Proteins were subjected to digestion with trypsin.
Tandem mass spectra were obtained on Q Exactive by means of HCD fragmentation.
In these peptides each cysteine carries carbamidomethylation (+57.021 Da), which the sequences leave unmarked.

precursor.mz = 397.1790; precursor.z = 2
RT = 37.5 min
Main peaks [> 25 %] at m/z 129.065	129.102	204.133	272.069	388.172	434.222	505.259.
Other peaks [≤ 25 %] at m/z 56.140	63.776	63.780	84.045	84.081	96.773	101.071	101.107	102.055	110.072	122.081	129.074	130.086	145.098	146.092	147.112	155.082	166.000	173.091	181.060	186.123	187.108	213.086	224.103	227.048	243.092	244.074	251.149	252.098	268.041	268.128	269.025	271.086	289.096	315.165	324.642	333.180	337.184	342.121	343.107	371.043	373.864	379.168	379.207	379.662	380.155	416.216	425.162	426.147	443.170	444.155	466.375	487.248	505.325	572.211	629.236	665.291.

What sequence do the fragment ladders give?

The precursor appears at m/z 397.1790 with charge 2+; its neutral mass is 792.343 Da.

y series | from C-terminus | start H2O + H+ (19.018):
y1 147.112: +128.094 = K
y2 204.133: +57.021 = G
y3 333.180: +129.047 = E
y4 434.222: +101.042 = T
y5 505.259: +71.037 = A
y6 665.291: +160.032 = C(+57.02)
Last y ion to whole peptide (MH+): 128.06 = Q

The assignment is QCATEGK, and calculation gives its mass as 792.344 Da.

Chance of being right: 99%
Assignments:
388.172 precursor-H2O++
204.133 y2
505.259 y5
272.069 b2-NH3
434.222 y4
129.102 y1-H2O
147.112 y1
84.081 imm(K-NH3)
84.045 imm(E-H2O)
101.071 a1
333.180 y3
186.123 y2-H2O
315.165 y3-H2O
572.211 b5-H2O
130.086 y1-NH3
487.248 y5-H2O
343.107 b3-NH3
665.291 y6
271.086 b2-H2O
629.236 b6-H2O
342.121 b3-H2O
173.091 AT internal
444.155 b4-NH3
289.096 b2
443.170 b4-H2O
101.107 imm(K)
155.082 AT-H2O internal
102.055 imm(E)
416.216 y4-H2O
187.108 y2-NH3
145.098 AT-CO internal
324.642 y6-NH3++